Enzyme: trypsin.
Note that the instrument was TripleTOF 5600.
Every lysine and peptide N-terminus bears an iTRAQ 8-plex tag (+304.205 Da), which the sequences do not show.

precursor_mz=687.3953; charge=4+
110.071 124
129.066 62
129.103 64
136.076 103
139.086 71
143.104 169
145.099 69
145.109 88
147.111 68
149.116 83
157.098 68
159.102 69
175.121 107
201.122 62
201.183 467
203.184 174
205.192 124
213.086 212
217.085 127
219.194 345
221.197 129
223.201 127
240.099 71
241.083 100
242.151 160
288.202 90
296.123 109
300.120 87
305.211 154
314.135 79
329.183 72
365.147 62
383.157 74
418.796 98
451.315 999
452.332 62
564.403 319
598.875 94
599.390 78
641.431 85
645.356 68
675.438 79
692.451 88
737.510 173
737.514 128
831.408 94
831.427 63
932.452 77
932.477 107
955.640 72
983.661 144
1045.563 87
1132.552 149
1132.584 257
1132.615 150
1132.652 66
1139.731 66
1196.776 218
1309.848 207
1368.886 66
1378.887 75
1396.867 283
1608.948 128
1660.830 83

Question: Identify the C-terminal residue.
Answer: Lysine, K.

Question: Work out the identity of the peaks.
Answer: 451.315 (y1) | 564.403 (y2) | 692.451 (y3) | 737.514 (b1) | 418.796 (b2++) | 983.661 (b3) | 1139.731 (b5) | 1196.776 (b6) | 598.875 (b6++) | 1309.848 (b7) | 1396.867 (b8) | 1608.948 (b10) | 675.438 (y3-NH3) | 1378.887 (b8-H2O) | 955.640 (a3) | 1368.886 (a8) | 296.123 (internal PDT-H2O) | 300.120 (internal SPD) | 314.135 (internal PDT) | 305.211 (whole tag)

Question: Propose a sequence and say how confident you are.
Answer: KVFVGGLSPDTSEEQIK
Assignment confidence: 99%

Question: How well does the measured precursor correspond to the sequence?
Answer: The error is -5.8 ppm, given a calculated m/z of 687.3993.

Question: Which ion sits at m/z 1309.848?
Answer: The signal at m/z 1309.848 is annotated b7: the first 7 residues (KVFVGGL), charge 1+.

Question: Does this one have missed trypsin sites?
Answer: 1 missed, following K1.

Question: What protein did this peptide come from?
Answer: RRM domain-containing protein (HNRNPDL, A0ABI7Z3V7), residues 234 to 250.